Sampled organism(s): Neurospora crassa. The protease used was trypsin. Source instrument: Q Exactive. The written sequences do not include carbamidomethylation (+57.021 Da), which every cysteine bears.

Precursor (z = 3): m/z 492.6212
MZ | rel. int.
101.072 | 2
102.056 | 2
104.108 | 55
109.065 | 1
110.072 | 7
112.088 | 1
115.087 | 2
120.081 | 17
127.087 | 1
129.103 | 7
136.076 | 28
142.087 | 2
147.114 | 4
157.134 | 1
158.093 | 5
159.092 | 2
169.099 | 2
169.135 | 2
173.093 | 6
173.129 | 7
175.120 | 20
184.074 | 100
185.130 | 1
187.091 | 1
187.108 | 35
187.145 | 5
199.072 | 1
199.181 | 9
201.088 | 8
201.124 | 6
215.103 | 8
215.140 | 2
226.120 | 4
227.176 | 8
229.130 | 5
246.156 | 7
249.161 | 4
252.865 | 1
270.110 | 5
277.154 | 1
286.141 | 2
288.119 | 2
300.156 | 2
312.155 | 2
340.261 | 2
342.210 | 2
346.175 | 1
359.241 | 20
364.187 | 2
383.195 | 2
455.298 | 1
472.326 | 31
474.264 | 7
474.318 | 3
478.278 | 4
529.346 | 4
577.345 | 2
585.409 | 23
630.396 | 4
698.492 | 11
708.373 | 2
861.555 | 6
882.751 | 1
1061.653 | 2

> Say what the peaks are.
102.056 [E immonium] | 112.088 [R-NH3 immonium] | 136.076 [Y immonium] | 158.093 [y1-NH3] | 175.120 [y1] | 187.108 [a2] | 215.103 [b2] | 229.130 [y2-NH3] | 246.156 [y2] | 270.110 [int AES-H2O] | 286.141 [b3] | 288.119 [int AES] | 300.156 [int VAE] | 340.261 [int LLL] | 342.210 [y3-NH3] | 346.175 [int SLY-H2O] | 359.241 [y3] | 364.187 [int SLY] | 455.298 [y4-NH3] | 472.326 [y4] | 585.409 [y5] | 698.492 [y6] | 861.555 [y7]

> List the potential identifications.
DVAESLYLLLLAR - 0.99